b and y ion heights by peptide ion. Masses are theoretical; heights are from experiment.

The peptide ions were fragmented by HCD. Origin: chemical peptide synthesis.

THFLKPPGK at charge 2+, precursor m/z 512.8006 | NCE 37
147.113;3 y1,
204.134;3 y2,
239.114;53 b2,
301.187;15 y3,
362.711;2 b6^2,
386.182;18 b3,
398.240;100 y4,
462.277;11 y8^2,
499.266;2 b4,
526.335;8 y5,
639.419;7 y6,
786.487;18 y7

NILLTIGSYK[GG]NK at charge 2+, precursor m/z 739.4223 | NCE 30
147.113;8 y1,
228.134;86 b2,
261.156;10 y2,
341.218;80 b3,
454.302;12 b4,
503.294;18 y3,
512.775;3 y8^2,
555.350;9 b5,
569.317;3 y9^2,
625.859;3 y10^2,
666.357;10 y4,
753.389;18 y5,
810.410;100 y6,
923.495;45 y7,
1024.542;86 y8,
1137.626;58 y9,
1250.710;37 y10

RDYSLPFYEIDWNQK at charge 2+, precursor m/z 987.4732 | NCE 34
147.113;12 y1,
272.135;12 b2,
275.171;14 y2,
389.214;23 y3,
435.199;2 b3,
521.753;4 b8^2,
522.231;13 b4,
575.294;26 y4,
586.275;6 b9^2,
635.315;54 b5,
690.321;13 y5,
732.367;4 b6,
803.405;7 y6,
850.391;2 b13^2,
879.436;29 b7,
914.420;2 b14^2,
932.447;4 y7,
1042.499;21 b8,
1095.510;2 y8,
1171.542;50 b9,
1284.626;11 b10,
1339.632;9 y10,
1399.653;100 b11,
1585.732;7 b12,
1699.775;15 b13,
1827.834;3 b14

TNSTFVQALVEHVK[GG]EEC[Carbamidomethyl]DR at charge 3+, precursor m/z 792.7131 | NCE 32
175.119;57 y1,
216.098;83 b2,
303.130;37 b3,
450.177;21 y3,
579.219;18 y4,
593.767;42 y8^2,
658.288;31 y9^2,
707.823;32 y10^2,
708.262;24 y5,
764.365;56 y11^2,
799.883;69 y12^2,
863.912;86 y13^2,
913.447;100 y14^2,
950.400;83 y6,
986.981;73 y15^2,
1037.505;46 y16^2,
1049.468;67 y7,
1081.021;49 y17^2,
1186.527;65 y8,
1315.570;74 y9,
1414.638;62 y10,
1598.759;19 y12

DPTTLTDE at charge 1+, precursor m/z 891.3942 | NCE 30
263.087;23 y2,
314.135;18 b3,
364.135;14 y3,
415.182;27 b4,
477.219;18 y4,
528.266;100 b5,
629.314;26 b6

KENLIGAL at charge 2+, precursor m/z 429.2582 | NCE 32
132.102;100 y1,
203.139;16 y2,
258.145;6 b2,
260.160;4 y3,
299.682;2 b5^2,
372.188;8 b3,
485.272;27 b4,
598.356;9 b5,
655.377;23 b6,
726.414;20 b7

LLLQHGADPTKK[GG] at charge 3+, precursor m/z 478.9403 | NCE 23
227.175;18 b2,
261.156;2 y1,
294.179;9 y4^2,
340.259;1 b3,
351.693;2 y5^2,
424.735;5 b8^2,
484.251;10 y8^2,
548.281;6 y9^2,
587.351;13 y4,
604.823;100 y10^2,
661.365;41 y11^2,
702.378;2 y5,
733.436;1 b7,
830.437;3 y7,
848.462;5 b8,
967.496;2 y8

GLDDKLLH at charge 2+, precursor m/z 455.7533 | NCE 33
156.077;100 y1,
171.113;27 b2,
255.674;3 y4^2,
269.161;35 y2,
286.140;6 b3,
313.187;13 y5^2,
370.701;19 y6^2,
382.245;15 y3,
401.167;3 b4,
427.243;9 y7^2,
510.340;13 y4,
529.262;4 b5,
625.367;18 y5,
642.346;17 b6,
740.394;47 y6,
755.430;7 b7

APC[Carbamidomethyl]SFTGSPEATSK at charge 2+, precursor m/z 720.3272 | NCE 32
147.113;43 y1,
169.097;33 b2,
234.145;40 y2,
329.128;46 b3,
335.193;28 y3,
406.230;33 y4,
416.160;25 b4,
632.325;96 y6,
636.282;6 y12^2,
664.276;6 b6,
684.809;74 y13^2,
719.357;27 y7,
776.378;84 y8,
808.329;8 b8,
877.426;100 y9,
1024.495;59 y10,
1034.425;9 b10,
1111.527;100 y11,
1271.557;65 y12

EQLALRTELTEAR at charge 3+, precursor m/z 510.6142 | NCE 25
175.119;1 y1,
238.627;4 y4^2,
246.156;12 y2,
258.108;13 b2,
295.169;3 y5^2,
371.193;2 b3,
375.199;6 y3,
476.246;18 y4,
488.265;50 y8^2,
544.807;66 y9^2,
580.325;100 y10^2,
589.330;13 y5,
636.867;80 y11^2,
700.896;2 y12^2,
718.373;2 y6,
819.421;2 y7